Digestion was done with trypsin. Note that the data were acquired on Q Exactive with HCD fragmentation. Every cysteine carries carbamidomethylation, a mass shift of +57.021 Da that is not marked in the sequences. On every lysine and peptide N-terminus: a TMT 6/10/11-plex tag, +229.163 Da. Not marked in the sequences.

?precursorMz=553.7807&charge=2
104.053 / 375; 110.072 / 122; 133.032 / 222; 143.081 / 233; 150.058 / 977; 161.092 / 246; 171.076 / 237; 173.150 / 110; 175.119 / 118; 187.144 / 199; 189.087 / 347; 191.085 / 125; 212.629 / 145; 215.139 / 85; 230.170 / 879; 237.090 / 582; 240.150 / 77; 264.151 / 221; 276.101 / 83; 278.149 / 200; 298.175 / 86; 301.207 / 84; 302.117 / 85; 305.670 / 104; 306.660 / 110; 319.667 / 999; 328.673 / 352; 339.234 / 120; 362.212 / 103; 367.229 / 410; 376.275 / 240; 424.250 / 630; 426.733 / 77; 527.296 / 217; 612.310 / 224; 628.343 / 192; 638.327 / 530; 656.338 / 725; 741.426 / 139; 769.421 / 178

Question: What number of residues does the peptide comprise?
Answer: The peptide has 8 residues.

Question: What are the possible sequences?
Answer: HGMTLTSM
Posterior probability: 99%

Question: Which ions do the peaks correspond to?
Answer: 104.053 [imm. M] | 110.072 [imm. H] | 150.058 [y1] | 161.092 [int. TS-CO] | 171.076 [int. TS-H2O] | 187.144 [int. TL-CO] | 189.087 [int. TS] | 215.139 [int. TL] | 230.170 [intact tag] | 237.090 [y2] | 319.667 [b4-H2O++] | 328.673 [b4++] | 339.234 [a1] | 367.229 [b1] | 424.250 [b2] | 426.733 [b6-H2O++] | 527.296 [a3] | 628.343 [a4] | 638.327 [b4-H2O] | 656.338 [b4] | 741.426 [a5] | 769.421 [b5]

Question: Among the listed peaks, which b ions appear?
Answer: b1, b2, b4 and b5.

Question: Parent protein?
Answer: Transforming growth factor-beta-induced protein ig-h3 (TGFBI, Q15582), residues 187 to 194.